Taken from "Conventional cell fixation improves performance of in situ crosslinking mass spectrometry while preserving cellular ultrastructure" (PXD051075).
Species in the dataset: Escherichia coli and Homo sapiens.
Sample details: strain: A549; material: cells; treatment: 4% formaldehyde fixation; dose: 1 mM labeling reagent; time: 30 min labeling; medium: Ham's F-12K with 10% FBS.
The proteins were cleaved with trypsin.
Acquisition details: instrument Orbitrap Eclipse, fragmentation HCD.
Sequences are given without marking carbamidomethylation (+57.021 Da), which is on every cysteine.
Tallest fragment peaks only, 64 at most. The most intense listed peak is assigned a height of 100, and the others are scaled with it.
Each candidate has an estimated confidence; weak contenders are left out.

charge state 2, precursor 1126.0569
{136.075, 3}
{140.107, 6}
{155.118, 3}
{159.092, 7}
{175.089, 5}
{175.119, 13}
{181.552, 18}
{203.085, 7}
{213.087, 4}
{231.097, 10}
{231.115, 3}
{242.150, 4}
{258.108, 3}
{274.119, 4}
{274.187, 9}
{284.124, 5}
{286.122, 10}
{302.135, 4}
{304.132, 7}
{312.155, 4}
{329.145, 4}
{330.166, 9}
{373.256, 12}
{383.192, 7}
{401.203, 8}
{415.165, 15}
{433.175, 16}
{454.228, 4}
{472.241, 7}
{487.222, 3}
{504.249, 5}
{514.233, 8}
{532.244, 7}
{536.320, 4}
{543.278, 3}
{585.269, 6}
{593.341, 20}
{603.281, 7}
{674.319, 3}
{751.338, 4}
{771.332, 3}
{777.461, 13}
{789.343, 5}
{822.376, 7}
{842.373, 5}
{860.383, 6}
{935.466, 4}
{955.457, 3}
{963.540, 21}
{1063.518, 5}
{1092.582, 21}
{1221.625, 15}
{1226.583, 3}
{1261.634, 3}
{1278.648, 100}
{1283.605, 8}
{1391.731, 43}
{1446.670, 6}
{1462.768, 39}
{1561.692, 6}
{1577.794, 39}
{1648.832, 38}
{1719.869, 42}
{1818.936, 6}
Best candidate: MATEVAADALGEEWK(prop)GYVVR
Confidence: 90%
PTMs: propionylation on K15
Chemical formula: C100H155N25O32S
Precursor mass error: +0.1 ppm
Protein: Small ribosomal subunit protein eS6 (RPS6, P62753)
Position in protein: 32-51
Protein's organism: Homo sapiens
Measured neutral mass: 2250.099 Da
Peak annotations: 1278.648 [y10] | 1391.731 [y11] | 1719.869 [y15] | 1577.794 [y13] | 1462.768 [y12] | 1648.832 [y14] | 963.540 [y7] | 1092.582 [y8] | 593.341 [y5] | 433.175 [b4] | 415.165 [b4-H2O] | 1221.625 [y9] | 175.119 [y1] | 777.461 [y6] | 373.256 [y3] | 286.122 [b3-H2O] | 231.097 [internal TE] | 274.187 [y2] | 330.166 [internal TEV] | 401.203 [internal ATEV] | 514.233 [b5-H2O] | 203.085 [b2] | 304.132 [b3] | 603.281 [b6] | 532.244 [b5] | 159.092 [immonium W] | 585.269 [b6-H2O] | 860.383 [b9] | 1818.936 [y16] | 284.124 [internal ATE-H2O] | 789.343 [b8] | 504.249 [a5] | 842.373 [b9-H2O] | 175.089 [a2] | 213.087 [internal TE-H2O] | 536.320 [y4] | 312.155 [internal TEV-H2O] | 329.145 [internal AADA] | 302.135 [internal ATE] | 242.150 [internal K(prop)G] | 955.457 [b10-H2O] | 771.332 [b8-H2O] | 258.108 [internal AAD] | 136.075 [immonium Y] | 674.319 [b7]